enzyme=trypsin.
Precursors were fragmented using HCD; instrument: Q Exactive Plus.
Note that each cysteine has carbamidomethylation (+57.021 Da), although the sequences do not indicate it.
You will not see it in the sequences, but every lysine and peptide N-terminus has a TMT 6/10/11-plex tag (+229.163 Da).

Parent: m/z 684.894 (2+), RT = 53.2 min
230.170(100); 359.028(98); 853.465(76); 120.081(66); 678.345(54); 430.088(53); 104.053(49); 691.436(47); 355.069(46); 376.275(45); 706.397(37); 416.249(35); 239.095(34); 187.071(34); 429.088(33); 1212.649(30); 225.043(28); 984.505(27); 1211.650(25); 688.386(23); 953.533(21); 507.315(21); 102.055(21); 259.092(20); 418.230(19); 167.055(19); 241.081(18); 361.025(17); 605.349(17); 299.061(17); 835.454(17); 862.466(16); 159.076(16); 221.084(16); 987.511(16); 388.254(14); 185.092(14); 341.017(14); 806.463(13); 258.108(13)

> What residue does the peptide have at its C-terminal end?
Lysine, symbol K.

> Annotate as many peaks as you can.
mz,ion
376.28,y1 +K
507.32,y2 +M
691.44,y4 +AL
806.46,y5 +D
953.53,y6 +F
416.25,b1 +W
678.35,b3 +FD
862.47,b5 +AL
388.25,a1
104.05,imm(M)
120.08,imm(F)
230.17,whole tag

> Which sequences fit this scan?
WFDALMK, confident, 99%

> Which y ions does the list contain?
y1, y2, y4, y5 and y6.

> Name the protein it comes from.
SDR family oxidoreductase (E8L03_01530, A0ABX6NAR6), residues 221 to 227 (shared; other genes: 1).

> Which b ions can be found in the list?
b1, b3 and b5.

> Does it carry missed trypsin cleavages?
There are none.